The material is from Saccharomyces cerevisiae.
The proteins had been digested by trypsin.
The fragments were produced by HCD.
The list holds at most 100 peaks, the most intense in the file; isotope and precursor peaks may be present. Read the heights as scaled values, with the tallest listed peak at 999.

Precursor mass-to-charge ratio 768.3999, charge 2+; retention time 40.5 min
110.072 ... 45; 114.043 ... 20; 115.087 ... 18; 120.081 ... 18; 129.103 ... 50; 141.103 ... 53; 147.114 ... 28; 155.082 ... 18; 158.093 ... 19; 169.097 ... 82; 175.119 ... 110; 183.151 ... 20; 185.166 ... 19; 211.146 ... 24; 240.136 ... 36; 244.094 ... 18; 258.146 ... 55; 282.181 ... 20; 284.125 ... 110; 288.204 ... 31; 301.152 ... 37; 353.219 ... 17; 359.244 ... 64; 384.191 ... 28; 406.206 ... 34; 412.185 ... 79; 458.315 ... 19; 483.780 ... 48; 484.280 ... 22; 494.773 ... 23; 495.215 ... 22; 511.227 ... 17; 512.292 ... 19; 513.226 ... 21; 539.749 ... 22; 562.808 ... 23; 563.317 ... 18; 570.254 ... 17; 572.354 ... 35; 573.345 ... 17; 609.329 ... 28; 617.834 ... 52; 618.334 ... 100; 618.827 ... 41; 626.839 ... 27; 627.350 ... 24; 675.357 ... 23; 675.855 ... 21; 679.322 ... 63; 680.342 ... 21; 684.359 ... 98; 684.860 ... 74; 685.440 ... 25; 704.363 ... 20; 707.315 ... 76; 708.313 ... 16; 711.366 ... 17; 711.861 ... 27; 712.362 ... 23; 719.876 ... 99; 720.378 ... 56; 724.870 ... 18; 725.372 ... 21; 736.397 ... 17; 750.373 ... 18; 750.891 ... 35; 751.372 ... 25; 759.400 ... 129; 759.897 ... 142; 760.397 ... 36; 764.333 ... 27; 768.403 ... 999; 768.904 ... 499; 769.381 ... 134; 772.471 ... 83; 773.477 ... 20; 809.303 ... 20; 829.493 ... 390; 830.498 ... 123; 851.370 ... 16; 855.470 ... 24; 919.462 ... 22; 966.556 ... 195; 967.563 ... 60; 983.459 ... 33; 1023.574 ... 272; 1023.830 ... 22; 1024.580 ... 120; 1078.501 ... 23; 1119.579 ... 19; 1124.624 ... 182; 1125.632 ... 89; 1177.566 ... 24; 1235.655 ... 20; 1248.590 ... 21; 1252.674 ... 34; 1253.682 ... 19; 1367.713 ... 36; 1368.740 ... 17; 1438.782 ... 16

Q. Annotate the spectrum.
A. y(1)+ 175.119 | y(2)+ 288.204 | y(3)+ 359.244 | y(4)+ 458.315 | y(5)+ 572.354 | y(6)+ 685.440 | y(7)+ 772.471 | y(8)+ 829.493 | y(9)+ 966.556 | y(9)++ 483.780 | y(10)+ 1023.574 | y(10)++ 512.292 | y(11)+ 1124.624 | y(11)++ 562.808 | y(12)+ 1252.674 | y(12)++ 626.839 | y(13)+ 1367.713 | y(13)++ 684.359 | y(14)++ 719.876 | b(2)+ 169.097 | b(3)+ 284.125 | b(4)+ 412.185 | b(5)+ 513.226 | b(6)+ 570.254 | b(7)+ 707.315 | b(8)+ 764.333 | b(9)+ 851.370 | b(11)+ 1078.501 | b(11)++ 539.749 | b(12)+ 1177.566 | b(13)+ 1248.590 | y(1)-NH3+ 158.093 | y(12)-NH3+ 1235.655 | y(12)-H2O++ 617.834 | y(12)-NH3++ 618.334 | y(13)-H2O++ 675.357 | y(14)-NH3++ 711.366 | b(5)-H2O+ 495.215 | a(2)+ 141.103 | a(4)+ 384.191 | a(7)+ 679.322 | precursor-H2O++ 759.400 | precursor-NH3++ 759.897 | precursor++ 768.403 | int(GSL-H2O) 240.136 | int(DQ) 244.094 | int(GSL) 258.146 | Imm-H 110.072 | y(9)++ M+1 484.280 | y(13)-H2O++ M+1 675.855 | y(13)++ M+1 684.860 | b(7)+ M+1 708.313 | y(14)++ M+1 720.378 | precursor-NH3++ M+1 760.397 | precursor++ M+1 768.904 | y(7)+ M+1 773.477 | y(8)+ M+1 830.498 | y(9)+ M+1 967.563 | y(10)+ M+1 1024.580 | y(11)+ M+1 1125.632 | y(12)+ M+1 1253.682

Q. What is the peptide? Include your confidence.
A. PADQTGHGSLNVALR [very strong, 99%]

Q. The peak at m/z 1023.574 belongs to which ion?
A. Peak m/z 1023.574 -> y(10)+: the last 10 residues (GHGSLNVALR), charge 1+.

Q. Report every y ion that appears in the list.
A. y1, y2, y3, y4, y5, y6, y7, y8, y9, y10, y11, y12, y13 and y14.